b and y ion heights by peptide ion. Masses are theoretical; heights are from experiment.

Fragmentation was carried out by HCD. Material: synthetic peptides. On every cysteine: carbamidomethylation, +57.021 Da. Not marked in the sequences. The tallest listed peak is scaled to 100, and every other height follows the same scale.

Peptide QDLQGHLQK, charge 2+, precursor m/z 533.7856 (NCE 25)
* 147.113; 40 y1
* 244.093; 44 b2
* 275.171; 32 y2
* 355.701; 5 y6^2
* 357.177; 34 b3
* 388.255; 31 y3
* 412.243; 34 y7^2
* 460.733; 12 b8^2
* 469.756; 15 y8^2
* 485.235; 5 b4
* 582.336; 100 y5
* 679.316; 5 b6
* 710.394; 45 y6
* 792.400; 18 b7
* 823.478; 66 y7
* 920.458; 24 b8
* 938.505; 21 y8

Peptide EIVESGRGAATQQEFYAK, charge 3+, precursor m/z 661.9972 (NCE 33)
* 147.113; 22 y1
* 218.150; 34 y2
* 243.134; 37 b2
* 342.202; 3 b3
* 381.213; 30 y3
* 528.282; 22 y4
* 543.267; 5 y9^2
* 657.324; 19 y5
* 713.857; 17 y13^2
* 757.373; 64 y14^2
* 785.383; 23 y6
* 821.895; 84 y15^2
* 871.429; 100 y16^2
* 899.458; 2 b9
* 913.441; 10 y7
* 927.971; 3 y17^2
* 970.495; 3 b10
* 1014.489; 8 y8
* 1085.526; 8 y9
* 1213.585; 2 y11

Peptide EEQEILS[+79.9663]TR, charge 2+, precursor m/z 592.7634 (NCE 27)
* 175.119; 29 y1
* 259.092; 29 b2
* 276.167; 38 y2
* 335.170; 7 y5^2
* 387.151; 22 b3
* 443.165; 100 y3
* 463.721; 19 y7^2
* 516.194; 24 b4
* 556.249; 57 y4
* 629.278; 9 b5
* 669.333; 59 y5
* 742.362; 7 b6
* 798.376; 48 y6
* 926.434; 10 y7

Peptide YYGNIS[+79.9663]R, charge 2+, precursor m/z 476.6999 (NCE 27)
* 175.119; 23 y1
* 327.134; 51 b2
* 384.155; 8 b3
* 395.168; 5 y6^2
* 569.244; 5 y4
* 626.266; 100 y5
* 789.329; 34 y6

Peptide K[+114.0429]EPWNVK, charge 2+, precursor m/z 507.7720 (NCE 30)
* 147.113; 10 y1
* 246.181; 4 y2
* 322.182; 1 y5^2
* 360.224; 8 y3
* 372.188; 19 b2
* 546.303; 3 y4
* 643.356; 100 y5
* 655.320; 2 b4
* 769.363; 4 b5
* 772.399; 7 y6
* 868.431; 3 b6

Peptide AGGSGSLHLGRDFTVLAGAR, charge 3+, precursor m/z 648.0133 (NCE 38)
* 129.066; 39 b2
* 175.119; 36 y1
* 186.087; 19 b3
* 246.156; 2 y2
* 273.119; 3 b4
* 303.178; 14 y3
* 330.141; 1 b5
* 374.215; 41 y4
* 487.299; 42 y5
* 553.309; 5 y10^2
* 554.778; 4 b12^2
* 581.820; 62 y11^2
* 586.367; 22 y6
* 628.313; 1 b13^2
* 638.362; 83 y12^2
* 667.316; 5 b8
* 678.836; 4 b14^2
* 687.415; 19 y7
* 706.891; 100 y13^2
* 728.371; 2 b15^2
* 763.434; 39 y14^2
* 806.950; 27 y15^2
* 834.483; 26 y8
* 835.460; 63 y16^2
* 878.976; 24 y17^2
* 907.487; 36 y18^2
* 935.998; 38 y19^2
* 949.510; 17 y9

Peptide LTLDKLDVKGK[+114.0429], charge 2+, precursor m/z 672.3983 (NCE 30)
* 215.139; 55 b2
* 261.156; 42 y1
* 318.177; 71 y2
* 443.250; 25 b4
* 446.272; 64 y3
* 451.277; 22 y7^2
* 508.790; 28 y8^2
* 545.341; 85 y4
* 565.332; 77 y9^2
* 571.345; 22 b5
* 615.856; 100 y10^2
* 660.367; 79 y5
* 684.429; 25 b6
* 773.452; 88 y6
* 799.456; 40 b7
* 898.524; 25 b8
* 901.547; 54 y7
* 1016.573; 61 y8
* 1026.619; 17 b9
* 1129.658; 44 y9

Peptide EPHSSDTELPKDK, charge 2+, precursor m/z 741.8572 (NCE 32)
* 147.113; 13 y1
* 262.140; 32 y2
* 364.162; 12 b3
* 390.235; 6 y3
* 487.287; 85 y4
* 600.372; 11 y5
* 628.810; 100 y11^2
* 668.804; 12 b12^2
* 677.336; 26 y12^2
* 754.300; 4 b7
* 830.462; 15 y7
* 996.427; 5 b9
* 1032.521; 20 y9
* 1119.553; 38 y10
* 1256.612; 6 y11

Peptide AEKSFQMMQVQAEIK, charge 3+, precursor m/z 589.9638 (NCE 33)
* 147.113; 33 y1
* 201.087; 31 b2
* 260.197; 45 y2
* 282.145; 1 b5^2
* 294.671; 2 y5^2
* 329.182; 6 b3
* 344.205; 5 y6^2
* 346.174; 22 b6^2
* 389.239; 14 y3
* 408.235; 2 y7^2
* 411.694; 11 b7^2
* 416.214; 8 b4
* 460.277; 50 y4
* 473.755; 4 y8^2
* 477.215; 2 b8^2
* 541.244; 2 b9^2
* 563.282; 10 b5
* 588.335; 65 y5
* 590.778; 2 b10^2
* 687.404; 100 y6
* 690.326; 1 b12^2
* 691.341; 60 b6
* 784.402; 10 y13^2
* 815.462; 80 y7
* 822.381; 63 b7
* 946.503; 30 y8
* 953.422; 13 b8
* 1077.543; 11 y9
* 1081.480; 7 b9
* 1180.549; 2 b10

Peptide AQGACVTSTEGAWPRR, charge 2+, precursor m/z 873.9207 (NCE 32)
* 175.119; 100 y1
* 200.103; 40 b2
* 257.124; 56 b3
* 328.162; 22 b4
* 428.273; 27 y3
* 488.192; 16 b5
* 530.270; 8 y9^2
* 580.794; 11 y10^2
* 587.261; 10 b6
* 614.352; 7 y4
* 630.328; 7 y11^2
* 688.308; 9 b7
* 710.344; 13 y12^2
* 742.411; 61 y6
* 745.862; 13 y13^2
* 774.373; 60 y14^2
* 838.402; 14 y15^2
* 871.453; 6 y7
* 972.501; 8 y8
* 1005.431; 8 b10
* 1059.533; 14 y9
* 1133.489; 7 b12
* 1160.581; 32 y10
* 1259.649; 16 y11
* 1419.680; 12 y12
* 1547.738; 10 y14
* 1572.722; 26 b15

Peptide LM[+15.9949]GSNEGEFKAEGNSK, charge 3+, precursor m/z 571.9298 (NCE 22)
* 261.127; 22 b2
* 318.148; 1 b3
* 367.196; 1 y7^2
* 440.730; 7 y8^2
* 533.762; 6 y10^2
* 598.283; 1 y11^2
* 605.289; 4 y6
* 655.305; 3 y12^2
* 698.821; 4 y13^2
* 727.331; 100 y14^2
* 800.849; 17 y15^2
* 834.330; 1 b8